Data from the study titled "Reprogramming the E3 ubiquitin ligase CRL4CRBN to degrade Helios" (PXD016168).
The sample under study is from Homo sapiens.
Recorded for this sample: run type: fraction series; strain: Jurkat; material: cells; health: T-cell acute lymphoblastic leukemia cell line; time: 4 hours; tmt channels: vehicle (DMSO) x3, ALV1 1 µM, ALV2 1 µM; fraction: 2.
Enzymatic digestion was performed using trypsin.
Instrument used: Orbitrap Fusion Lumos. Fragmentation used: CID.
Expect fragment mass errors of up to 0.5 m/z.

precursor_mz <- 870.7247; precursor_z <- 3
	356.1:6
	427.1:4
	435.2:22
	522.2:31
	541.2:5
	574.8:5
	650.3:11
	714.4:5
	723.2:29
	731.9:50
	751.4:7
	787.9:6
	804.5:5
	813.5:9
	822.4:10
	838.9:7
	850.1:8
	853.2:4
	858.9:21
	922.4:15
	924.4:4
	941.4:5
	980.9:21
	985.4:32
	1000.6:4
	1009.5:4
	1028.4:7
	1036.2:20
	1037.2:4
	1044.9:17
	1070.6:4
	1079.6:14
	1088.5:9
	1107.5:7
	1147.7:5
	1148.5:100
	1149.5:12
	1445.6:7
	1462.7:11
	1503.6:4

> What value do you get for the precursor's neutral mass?
Neutral mass: 2609.152 Da; formula: (m/z − 1.00728) × 3.

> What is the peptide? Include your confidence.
{"(tmt)-EGYQDYYPEEANGNTGASPYR": "99%"}

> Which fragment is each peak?
y3 (435.2), y4 (522.2), b7++ (574.8), y6 (650.3), y14-H2O++ or y14-NH3++ (723.2), y14++ (731.9), y7 (751.4), b11++ (787.9), y15++ (813.5), b5 (822.4), y9 (922.4), b15++ (980.9), b6 (985.4), b16-H2O++ (1000.6), b16++ (1009.5), b17++ (1044.9), b18-H2O++ (1079.6), b18++ (1088.5), y11 (1107.5), b7 (1148.5), b7 13C (1149.5), y14-NH3 (1445.6), y14 (1462.7), b10 (1503.6)

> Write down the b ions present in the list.
b5, b6, b7, b10, b11, b15, b16, b17 and b18.

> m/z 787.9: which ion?
It is b11++ at m/z 787.9: the first 11 residues (EGYQDYYPEEA), charge 2+.